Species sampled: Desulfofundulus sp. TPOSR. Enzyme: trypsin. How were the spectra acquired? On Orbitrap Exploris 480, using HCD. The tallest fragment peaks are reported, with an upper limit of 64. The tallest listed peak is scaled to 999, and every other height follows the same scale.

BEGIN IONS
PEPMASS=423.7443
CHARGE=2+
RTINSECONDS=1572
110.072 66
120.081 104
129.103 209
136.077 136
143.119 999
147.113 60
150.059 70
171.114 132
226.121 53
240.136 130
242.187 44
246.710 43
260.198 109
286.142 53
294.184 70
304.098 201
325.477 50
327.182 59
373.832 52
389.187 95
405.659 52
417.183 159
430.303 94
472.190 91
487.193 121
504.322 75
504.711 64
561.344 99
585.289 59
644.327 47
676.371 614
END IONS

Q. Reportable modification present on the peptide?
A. Negative.

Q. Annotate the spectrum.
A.
y1	147.11
y2	260.20
y4	430.30
y5	561.34
y6	676.37
b2	171.11
b3	286.14
b4	417.18
y1-H2O	129.10
y2-H2O	242.19
a2	143.12
a4	389.19
internal-DMG	304.10

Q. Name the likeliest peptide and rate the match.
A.
- GIDMGIIK (98%)

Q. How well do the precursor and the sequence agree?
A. Expected m/z 423.7413; deviation +7.0 ppm.

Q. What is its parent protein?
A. Protein-arginine kinase (mcsB, A0A1M6JZ25, Desulfofundulus thermosubterraneus), residues 300 to 307.